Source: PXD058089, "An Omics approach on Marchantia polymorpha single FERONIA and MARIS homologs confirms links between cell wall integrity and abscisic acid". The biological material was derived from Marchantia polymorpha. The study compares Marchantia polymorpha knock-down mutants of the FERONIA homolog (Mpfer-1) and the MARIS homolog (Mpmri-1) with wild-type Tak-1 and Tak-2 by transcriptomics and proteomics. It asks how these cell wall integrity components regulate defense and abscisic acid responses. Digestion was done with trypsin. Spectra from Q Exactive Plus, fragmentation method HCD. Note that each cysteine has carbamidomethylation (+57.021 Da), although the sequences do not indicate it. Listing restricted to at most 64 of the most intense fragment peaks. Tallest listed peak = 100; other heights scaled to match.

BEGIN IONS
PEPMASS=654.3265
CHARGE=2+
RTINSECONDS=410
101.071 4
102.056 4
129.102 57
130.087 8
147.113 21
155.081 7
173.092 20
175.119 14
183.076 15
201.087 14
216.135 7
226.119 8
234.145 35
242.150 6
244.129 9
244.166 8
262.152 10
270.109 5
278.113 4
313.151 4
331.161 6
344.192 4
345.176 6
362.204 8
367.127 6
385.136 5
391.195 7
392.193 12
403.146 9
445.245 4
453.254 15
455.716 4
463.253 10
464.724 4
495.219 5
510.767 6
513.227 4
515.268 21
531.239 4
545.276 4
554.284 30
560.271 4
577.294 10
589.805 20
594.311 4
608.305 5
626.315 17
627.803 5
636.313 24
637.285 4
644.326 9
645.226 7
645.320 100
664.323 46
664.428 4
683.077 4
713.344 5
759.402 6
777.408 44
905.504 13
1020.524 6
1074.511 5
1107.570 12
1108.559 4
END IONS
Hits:
- EASDKLSNTQSK	99%
Modified residues: none
Chemical formula: C52H90N16O23
Calculated mass: 1306.6365 Da
Residues the ladder does not order: none
What each peak is: {"y1": 147.11, "y2": 234.15, "y3": 362.20, "y4": 463.25, "y5": 577.29, "y6": 664.32, "y7": 777.41, "y8": 905.50, "y8 2+": 453.25, "y9": 1020.52, "y9 2+": 510.77, "y10": 1107.57, "y10 2+": 554.28, "y11 2+": 589.81, "b2": 201.09, "b4": 403.15, "b5": 531.24, "b6": 644.33, "b10": 1074.51, "y1-H2O": 129.10, "y1-NH3": 130.09, "y2-H2O": 216.14, "y3-H2O": 344.19, "y3-NH3": 345.18, "y4-H2O": 445.25, "y5-NH3": 560.27, "y7-H2O": 759.40, "y10-H2O 2+": 545.28, "b2-H2O": 183.08, "b3-H2O": 270.11, "b4-H2O": 385.14, "b5-H2O": 513.23, "b6-H2O": 626.32, "b7-H2O": 713.34, "b9-H2O 2+": 464.72, "a1": 102.06, "a2": 173.09, "prec-H2O 2+": 645.32, "int(DK)": 244.13, "int(SDK-H2O)": 313.15, "int(SDK)": 331.16, "Imm-Q": 101.07}